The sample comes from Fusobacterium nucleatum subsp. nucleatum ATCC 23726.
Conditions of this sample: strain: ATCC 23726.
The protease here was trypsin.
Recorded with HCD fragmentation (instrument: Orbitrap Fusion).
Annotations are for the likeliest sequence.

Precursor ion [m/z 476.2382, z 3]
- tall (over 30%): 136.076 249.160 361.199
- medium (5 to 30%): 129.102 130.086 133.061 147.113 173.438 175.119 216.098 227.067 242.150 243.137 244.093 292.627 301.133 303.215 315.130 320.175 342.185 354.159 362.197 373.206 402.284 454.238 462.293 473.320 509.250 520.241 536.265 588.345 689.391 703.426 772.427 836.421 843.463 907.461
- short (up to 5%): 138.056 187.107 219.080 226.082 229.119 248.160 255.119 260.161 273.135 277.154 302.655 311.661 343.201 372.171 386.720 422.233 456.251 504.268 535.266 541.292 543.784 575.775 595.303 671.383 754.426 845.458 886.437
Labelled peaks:
y1 +R: 175.119
y2 +K: 303.215
y3 +V: 402.284
y4 +A: 473.320
y5 +D: 588.345
y6 +T: 689.391
y7 +M[Oxidation]: 836.421
y8 +A: 907.461
y8^2+: 454.238
y10^2+ +DQ: 575.775
b2 +YI: 277.154
b4 +DQ: 520.241
y6-H2O: 671.383
y7-CH4SO: 772.427
y8-CH4SO: 843.463
y10-CH4SO^2+: 543.784
a2: 249.160
internal-DQ-CO: 216.098
internal-AM[Oxidation]: 219.080
internal-ID: 229.119
internal-DQ: 244.093
internal-DQA: 315.130
Imm-Y: 136.076
Proposed peptides: {"YIDQAM[Oxidation]TDAVKR": 0.99}
Source protein: L-serine ammonia-lyase (sdaA, D5RCJ4) | Protein positions: 164-175 | Organism: Fusobacterium nucleatum | Measured neutral mass: 1425.693 Da | Order taken from the database: Y1-I2, D3-Q4